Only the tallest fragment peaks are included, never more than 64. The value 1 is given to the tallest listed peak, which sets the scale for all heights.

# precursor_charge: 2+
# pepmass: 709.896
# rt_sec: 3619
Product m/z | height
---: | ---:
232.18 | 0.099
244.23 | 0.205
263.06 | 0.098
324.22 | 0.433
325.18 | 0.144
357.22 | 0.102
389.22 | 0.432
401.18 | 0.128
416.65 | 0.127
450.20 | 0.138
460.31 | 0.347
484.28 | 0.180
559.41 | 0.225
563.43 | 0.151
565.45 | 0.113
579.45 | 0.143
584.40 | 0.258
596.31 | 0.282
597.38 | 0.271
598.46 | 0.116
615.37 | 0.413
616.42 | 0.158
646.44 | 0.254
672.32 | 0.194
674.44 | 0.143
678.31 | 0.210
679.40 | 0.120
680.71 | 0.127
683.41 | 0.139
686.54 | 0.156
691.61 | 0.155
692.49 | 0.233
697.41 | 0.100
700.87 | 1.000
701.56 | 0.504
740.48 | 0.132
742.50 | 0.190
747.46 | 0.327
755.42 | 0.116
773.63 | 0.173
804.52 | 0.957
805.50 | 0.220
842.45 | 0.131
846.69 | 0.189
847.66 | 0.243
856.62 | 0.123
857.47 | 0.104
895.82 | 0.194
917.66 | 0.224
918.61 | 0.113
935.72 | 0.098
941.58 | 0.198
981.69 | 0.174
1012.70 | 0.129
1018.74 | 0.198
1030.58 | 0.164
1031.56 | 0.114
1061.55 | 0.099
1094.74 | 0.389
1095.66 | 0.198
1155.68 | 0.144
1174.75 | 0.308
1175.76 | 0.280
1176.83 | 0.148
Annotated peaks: 389.22: y3, 460.31: y4, 559.41: y5, 646.44: y6, 747.46: y7, 804.52: y8, 917.66: y9, 1018.74: y10, 401.18: b4, 615.37: b6, 672.32: b7, 1030.58: b11, 484.28: b5-H2O, 755.42: b8-H2O, 842.45: b9-H2O, 941.58: b10-H2O, 700.87: p-H2O++, 616.42: b6 M+1, 805.50: y8 M+1, 918.61: y9 M+1, 1031.56: b11 M+1
Candidate sequences: {"DIATTLGTSVATIR": 0.99}
PTMs: none; Molecular formula: C60H107N17O22; Intensity explained: 44%; Neutral mass: 1417.777 Da

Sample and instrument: Sample species: Cutibacterium granulosum DSM 20700. Enzymatic digestion was performed using trypsin. Tandem mass spectra were obtained on Orbitrap Fusion Lumos by means of CID fragmentation. Fragment m/z values are accurate only to about 0.5.